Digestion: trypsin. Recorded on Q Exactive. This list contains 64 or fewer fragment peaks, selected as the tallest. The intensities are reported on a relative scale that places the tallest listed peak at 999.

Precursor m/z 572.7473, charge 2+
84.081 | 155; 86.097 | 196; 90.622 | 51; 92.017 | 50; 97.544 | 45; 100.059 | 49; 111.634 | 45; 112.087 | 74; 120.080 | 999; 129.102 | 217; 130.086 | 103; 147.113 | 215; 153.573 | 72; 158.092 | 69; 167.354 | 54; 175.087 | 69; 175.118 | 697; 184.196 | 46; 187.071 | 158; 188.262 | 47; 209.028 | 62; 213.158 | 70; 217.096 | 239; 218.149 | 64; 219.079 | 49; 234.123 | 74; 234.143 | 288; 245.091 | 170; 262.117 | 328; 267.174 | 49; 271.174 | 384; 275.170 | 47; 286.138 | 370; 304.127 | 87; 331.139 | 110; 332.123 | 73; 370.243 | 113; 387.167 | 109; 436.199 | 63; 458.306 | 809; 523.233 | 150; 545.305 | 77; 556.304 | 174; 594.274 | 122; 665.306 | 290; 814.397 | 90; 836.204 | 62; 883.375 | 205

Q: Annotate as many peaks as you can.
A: [(147.113, "y1 +K"), (234.143, "y2 +S"), (436.199, "y4 +SD"), (523.233, "y5 +S"), (594.274, "y6 +A"), (665.306, "y7 +A"), (883.375, "y9 +SM"), (262.117, "b2 +FN"), (129.102, "y1-H2O"), (130.086, "y1-NH3"), (245.091, "b2-NH3"), (331.139, "b3-H2O"), (332.123, "b3-NH3"), (234.123, "a2"), (84.081, "imm K-NH3"), (120.080, "imm F")]

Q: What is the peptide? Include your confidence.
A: FNSMAASSDSK, firm

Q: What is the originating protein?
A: CDP-diacylglycerol--serine O-phosphatidyltransferase (pssA, A0A0K2G9L6), residues 129 to 139.

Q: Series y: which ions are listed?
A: y1, y2, y4, y5, y6, y7 and y9.